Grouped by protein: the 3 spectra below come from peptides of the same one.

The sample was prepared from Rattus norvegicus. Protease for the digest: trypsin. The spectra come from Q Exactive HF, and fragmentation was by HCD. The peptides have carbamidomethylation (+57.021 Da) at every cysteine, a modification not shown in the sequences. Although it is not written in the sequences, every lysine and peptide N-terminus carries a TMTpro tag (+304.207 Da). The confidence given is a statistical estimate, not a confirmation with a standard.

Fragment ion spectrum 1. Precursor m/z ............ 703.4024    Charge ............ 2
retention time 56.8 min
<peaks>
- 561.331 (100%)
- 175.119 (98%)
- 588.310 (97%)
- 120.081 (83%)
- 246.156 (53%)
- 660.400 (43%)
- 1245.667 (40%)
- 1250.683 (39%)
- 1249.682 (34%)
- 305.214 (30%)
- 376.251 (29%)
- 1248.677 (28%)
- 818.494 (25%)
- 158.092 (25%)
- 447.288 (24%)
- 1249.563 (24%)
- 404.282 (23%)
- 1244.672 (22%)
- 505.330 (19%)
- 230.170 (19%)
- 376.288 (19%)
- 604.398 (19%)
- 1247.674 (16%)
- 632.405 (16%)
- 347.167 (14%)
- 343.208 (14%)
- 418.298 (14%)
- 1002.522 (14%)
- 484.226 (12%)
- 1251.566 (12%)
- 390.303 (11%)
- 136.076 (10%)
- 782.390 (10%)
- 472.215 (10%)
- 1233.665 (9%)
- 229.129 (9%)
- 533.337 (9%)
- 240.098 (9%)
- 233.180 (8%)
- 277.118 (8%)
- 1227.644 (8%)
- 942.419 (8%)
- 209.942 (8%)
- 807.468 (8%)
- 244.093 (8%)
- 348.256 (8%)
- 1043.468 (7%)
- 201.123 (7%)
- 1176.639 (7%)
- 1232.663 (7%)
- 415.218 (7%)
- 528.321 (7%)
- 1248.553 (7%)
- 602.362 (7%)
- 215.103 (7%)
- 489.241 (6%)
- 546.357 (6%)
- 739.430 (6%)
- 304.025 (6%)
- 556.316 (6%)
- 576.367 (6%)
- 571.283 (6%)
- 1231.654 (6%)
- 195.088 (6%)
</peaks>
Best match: VTVVDVNEAR
Assignment confidence: 0.99
Runners-up: none close
Fragment matches:
175.12 → y1
588.31 → y5
246.16 → y2
305.21 → cleaved tag
818.49 → b5
158.09 → y1-NH3
404.28 → b1
505.33 → b2
376.29 → a1
604.40 → b3
1002.52 → y9
472.22 → y4-NH3
229.13 → y2-NH3
415.22 → TVVD internal
489.24 → y4
571.28 → y5-NH3
Probable second peptide in the scan: AANVFEQTCGLQHGDR (3+), giving y3 347.17, b2 447.29, y4 484.23, b3 561.33, b4 660.40, y7 782.39, b5 807.47, y8 942.42, y9 1043.47

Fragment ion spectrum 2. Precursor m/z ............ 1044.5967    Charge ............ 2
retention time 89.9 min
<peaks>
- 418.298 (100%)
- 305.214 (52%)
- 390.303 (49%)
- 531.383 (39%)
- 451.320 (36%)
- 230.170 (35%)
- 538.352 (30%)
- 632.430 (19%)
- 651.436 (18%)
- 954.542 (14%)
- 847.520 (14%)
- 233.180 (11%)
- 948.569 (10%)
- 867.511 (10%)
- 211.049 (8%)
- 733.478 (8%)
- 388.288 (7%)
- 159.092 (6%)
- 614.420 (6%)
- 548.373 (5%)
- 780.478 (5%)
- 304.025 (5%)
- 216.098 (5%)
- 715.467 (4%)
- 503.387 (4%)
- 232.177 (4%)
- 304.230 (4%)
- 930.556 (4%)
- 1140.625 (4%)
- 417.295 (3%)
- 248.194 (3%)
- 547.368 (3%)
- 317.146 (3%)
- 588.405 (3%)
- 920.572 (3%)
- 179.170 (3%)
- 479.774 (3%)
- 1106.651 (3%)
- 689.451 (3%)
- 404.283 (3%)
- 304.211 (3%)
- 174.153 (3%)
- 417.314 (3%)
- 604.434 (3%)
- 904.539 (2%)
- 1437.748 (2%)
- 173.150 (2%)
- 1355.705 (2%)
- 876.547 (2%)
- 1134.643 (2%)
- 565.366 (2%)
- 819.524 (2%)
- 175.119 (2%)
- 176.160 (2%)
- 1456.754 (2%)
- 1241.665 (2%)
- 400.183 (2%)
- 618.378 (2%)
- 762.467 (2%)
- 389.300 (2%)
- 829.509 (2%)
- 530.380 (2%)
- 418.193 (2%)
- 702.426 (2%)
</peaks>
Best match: ILTTNTWSSELSK
Assignment confidence: 0.99
Runners-up: none close
Fragment matches:
418.30 → b1
305.21 → cleaved tag
390.30 → a1
531.38 → b2
451.32 → y1
538.35 → y2
632.43 → b3
651.44 → y3
954.54 → y6
847.52 → b5
948.57 → b6
867.51 → y5
733.48 → b4
159.09 → immonium W
614.42 → b3-H2O
780.48 → y4
216.10 → TN internal
715.47 → b4-H2O
503.39 → a2
930.56 → b6-H2O
1140.63 → y7
317.15 → TTN internal
920.57 → a6
1106.65 → a7
604.43 → a3
1437.75 → b10
1355.71 → y9
1134.64 → b7
819.52 → a5
1456.75 → y10
1241.67 → y8
762.47 → y4-H2O
829.51 → b5-H2O
418.19 → TTNT internal

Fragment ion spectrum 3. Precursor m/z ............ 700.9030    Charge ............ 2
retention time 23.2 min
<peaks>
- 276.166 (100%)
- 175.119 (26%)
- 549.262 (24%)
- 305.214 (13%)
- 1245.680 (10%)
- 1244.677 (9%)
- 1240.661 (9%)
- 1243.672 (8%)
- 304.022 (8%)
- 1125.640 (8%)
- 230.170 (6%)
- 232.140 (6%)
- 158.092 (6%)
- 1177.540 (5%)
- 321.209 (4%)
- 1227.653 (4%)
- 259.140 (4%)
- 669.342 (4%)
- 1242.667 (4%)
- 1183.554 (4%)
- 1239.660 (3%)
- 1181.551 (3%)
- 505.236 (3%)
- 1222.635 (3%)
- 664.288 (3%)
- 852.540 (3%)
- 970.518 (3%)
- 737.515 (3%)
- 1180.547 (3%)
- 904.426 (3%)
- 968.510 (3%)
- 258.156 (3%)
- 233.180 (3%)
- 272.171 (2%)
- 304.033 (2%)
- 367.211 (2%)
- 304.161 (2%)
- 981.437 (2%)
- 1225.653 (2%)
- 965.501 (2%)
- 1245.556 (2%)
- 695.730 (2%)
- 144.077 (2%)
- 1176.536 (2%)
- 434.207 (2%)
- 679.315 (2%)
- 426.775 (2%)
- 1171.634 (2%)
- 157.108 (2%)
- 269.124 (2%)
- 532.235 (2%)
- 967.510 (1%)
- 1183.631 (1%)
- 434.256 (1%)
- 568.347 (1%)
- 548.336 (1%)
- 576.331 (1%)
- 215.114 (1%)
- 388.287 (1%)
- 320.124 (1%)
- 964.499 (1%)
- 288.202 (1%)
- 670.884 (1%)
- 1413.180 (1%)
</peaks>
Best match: KDTGDTR
Assignment confidence: 0.85
Runners-up: none close
Fragment matches:
276.17 → y2
175.12 → y1
549.26 → y5
305.21 → cleaved tag
1125.64 → b5
158.09 → y1-NH3
259.14 → y2-NH3
664.29 → y6
852.54 → b2
737.52 → b1
258.16 → y2-H2O
157.11 → y1-H2O
532.24 → y5-NH3

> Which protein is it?
UDP-glucose 6-dehydrogenase (Ugdh, O70199).

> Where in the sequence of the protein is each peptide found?
VTVVDVNEAR (32-41), ILTTNTWSSELSK (208-220), KDTGDTR (340-346).

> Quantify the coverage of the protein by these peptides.
Sequence coverage: 30/493 residues, 6%.